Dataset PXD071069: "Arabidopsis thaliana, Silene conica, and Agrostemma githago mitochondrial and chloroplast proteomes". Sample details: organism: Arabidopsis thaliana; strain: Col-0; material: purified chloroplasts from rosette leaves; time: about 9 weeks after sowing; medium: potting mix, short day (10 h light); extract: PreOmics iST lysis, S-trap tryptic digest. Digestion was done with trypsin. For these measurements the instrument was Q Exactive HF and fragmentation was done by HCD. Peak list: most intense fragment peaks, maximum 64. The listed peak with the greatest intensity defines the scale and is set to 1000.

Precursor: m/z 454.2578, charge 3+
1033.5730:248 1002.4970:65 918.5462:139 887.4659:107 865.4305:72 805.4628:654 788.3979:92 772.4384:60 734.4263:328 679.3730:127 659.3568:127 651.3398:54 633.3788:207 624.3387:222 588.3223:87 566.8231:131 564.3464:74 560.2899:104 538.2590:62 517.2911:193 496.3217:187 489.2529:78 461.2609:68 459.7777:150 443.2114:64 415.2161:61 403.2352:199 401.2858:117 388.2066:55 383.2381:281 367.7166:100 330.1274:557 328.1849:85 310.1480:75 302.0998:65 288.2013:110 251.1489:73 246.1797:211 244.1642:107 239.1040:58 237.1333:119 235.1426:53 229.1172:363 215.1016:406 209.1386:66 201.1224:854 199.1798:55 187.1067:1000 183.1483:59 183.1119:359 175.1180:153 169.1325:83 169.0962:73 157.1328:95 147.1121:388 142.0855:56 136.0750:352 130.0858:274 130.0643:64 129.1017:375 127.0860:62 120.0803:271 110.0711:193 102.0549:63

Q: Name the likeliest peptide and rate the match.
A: IDVDIATHIHVK (confidence 99%)

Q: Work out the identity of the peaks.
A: 147.1121 y1+, 246.1797 y2+, 383.2381 y3+, 496.3217 y4+, 633.3788 y5+, 734.4263 y6+, 367.7166 y6++, 805.4628 y7+, 403.2352 y7++, 918.5462 y8+, 459.7777 y8++, 1033.5730 y9+, 517.2911 y9++, 566.8231 y10++, 624.3387 y11++, 229.1172 b2+, 328.1849 b3+, 443.2114 b4+, 865.4305 b8+, 129.1017 y1-H2O+, 130.0858 y1-NH3+, 201.1224 a2+, 415.2161 a4+, 187.1067 int(DV-CO), 209.1386 int(HV-CO), 215.1016 int(DV), 237.1333 int(HV), 251.1489 int(HI), 310.1480 int(ATH), 330.1274 int(DVD), 388.2066 int(HIH), 489.2529 int(THIH), 110.0711 imm(H)

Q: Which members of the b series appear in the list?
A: b2, b3, b4 and b8.

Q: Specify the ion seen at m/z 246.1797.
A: mz=246.1797; ion=y2+; description=the last 2 residues (VK), charge 1+

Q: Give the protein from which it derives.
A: ACT domain-containing protein ACR12 (ACR12, Q9LZ23, Arabidopsis thaliana), residues 205 to 216 (other genes whose proteins hold it: 2).

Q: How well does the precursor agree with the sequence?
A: Calculation gives m/z 454.2576, hence an error of +0.4 ppm.